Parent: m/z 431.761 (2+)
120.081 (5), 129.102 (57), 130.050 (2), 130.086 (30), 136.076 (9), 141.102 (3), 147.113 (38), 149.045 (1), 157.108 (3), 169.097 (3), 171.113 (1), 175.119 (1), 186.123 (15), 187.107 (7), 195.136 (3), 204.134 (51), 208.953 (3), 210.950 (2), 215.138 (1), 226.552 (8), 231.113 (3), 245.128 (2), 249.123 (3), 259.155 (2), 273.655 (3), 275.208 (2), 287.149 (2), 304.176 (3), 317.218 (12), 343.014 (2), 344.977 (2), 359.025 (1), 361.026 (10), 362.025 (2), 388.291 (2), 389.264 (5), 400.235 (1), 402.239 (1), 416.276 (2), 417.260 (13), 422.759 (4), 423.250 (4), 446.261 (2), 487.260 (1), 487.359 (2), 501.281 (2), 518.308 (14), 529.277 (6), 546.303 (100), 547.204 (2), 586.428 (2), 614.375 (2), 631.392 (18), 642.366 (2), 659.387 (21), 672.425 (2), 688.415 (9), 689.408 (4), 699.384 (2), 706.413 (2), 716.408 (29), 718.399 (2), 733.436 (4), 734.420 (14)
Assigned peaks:
147.113 y_1
204.134 y_2
317.218 y_3
446.261 y_4
706.413 y_6
304.176 b_2
417.260 b_3
546.303 b_4
273.655 b_4²⁺
659.387 b_5
716.408 b_6
129.102 y_1-H2O
130.086 y_1-NH3
186.123 y_2-H2O
187.107 y_2-NH3
287.149 b_2-NH3
400.235 b_3-NH3
529.277 b_4-NH3
642.366 b_5-NH3
699.384 b_6-NH3
389.264 a_3
518.308 a_4
631.392 a_5
688.415 a_6
422.759 parent-H2O²⁺
423.250 parent-NH3²⁺
171.113 internal IG
120.081 imm. F
Peptide call: RFIEIGK
Confidence: 99%
Chemical formula: C40H67N11O10
Theoretical neutral mass: 861.5072 Da
Share of listed intensity explained: 80%
Cleavages seen: 6 of 6
From protein: Sugar ABC transporter substrate-binding protein (CBS1_03595, A0ABX5QR18)
Location: 167-173
Protein's organism: Fervidobacterium changbaicum
Measured neutral mass: 861.507 Da
Specificity: one end was not made by the enzyme

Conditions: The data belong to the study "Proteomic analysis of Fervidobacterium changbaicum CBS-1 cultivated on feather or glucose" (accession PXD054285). The specimen is from Fervidobacterium changbaicum. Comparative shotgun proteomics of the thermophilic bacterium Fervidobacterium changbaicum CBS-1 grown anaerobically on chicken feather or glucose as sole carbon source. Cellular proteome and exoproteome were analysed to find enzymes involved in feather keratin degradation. Sample details: strain: CBS-1; genome: CP026721. The proteins had been digested by trypsin. Spectra were acquired on Orbitrap Exploris 480.